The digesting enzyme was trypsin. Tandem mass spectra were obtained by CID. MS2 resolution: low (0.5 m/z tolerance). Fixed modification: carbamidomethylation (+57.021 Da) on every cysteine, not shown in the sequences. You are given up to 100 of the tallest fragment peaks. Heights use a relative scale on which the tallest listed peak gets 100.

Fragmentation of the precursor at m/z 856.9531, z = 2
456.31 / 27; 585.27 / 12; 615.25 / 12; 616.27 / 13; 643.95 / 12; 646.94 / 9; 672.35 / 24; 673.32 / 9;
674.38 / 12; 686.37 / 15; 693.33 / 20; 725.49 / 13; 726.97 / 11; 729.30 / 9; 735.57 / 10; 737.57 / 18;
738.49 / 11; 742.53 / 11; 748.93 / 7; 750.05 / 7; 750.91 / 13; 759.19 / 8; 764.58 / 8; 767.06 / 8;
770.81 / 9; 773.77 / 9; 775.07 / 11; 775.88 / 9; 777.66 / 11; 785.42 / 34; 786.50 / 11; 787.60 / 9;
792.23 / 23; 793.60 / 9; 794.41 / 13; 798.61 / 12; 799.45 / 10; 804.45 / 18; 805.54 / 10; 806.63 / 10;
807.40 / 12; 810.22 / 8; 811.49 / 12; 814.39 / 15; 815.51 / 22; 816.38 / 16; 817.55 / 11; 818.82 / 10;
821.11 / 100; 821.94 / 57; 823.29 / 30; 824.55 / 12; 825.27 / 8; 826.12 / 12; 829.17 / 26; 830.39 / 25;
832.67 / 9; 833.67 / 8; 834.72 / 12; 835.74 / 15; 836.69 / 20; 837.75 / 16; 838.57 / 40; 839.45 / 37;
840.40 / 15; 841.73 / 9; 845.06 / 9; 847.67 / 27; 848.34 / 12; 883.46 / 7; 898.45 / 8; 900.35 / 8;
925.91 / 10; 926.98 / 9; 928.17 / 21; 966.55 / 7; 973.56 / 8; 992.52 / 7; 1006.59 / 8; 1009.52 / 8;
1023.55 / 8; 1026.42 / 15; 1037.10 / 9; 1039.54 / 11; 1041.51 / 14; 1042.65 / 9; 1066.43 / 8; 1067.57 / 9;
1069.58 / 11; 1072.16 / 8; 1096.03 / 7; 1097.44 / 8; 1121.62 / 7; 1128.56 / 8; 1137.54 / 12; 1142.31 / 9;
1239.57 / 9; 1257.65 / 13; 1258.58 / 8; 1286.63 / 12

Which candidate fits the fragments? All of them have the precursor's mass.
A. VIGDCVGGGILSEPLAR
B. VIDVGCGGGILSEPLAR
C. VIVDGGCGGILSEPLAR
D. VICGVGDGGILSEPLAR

Selected: B, VIDVGCGGGILSEPLAR. The counts of b and y ions that match are 14 for A, 17 for B, 15 for C and 12 for D.

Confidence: firm
Marked peaks: y4+ (456.31), y5+ (585.27), a6+ (616.27), y13++ (643.95), y6+ (672.35), y14++ (693.33), y7+ (785.42), y7+ isotope (786.50), y16++ (807.40), y8+ (898.45), a10+ (900.35), b11-H2O+ (1023.55), b11+ (1041.51), b11+ isotope (1042.65), y11+ (1069.58), b12+ (1128.56), b13-H2O+ (1239.57), b13+ (1257.65), b13+ isotope (1258.58), y13+ (1286.63)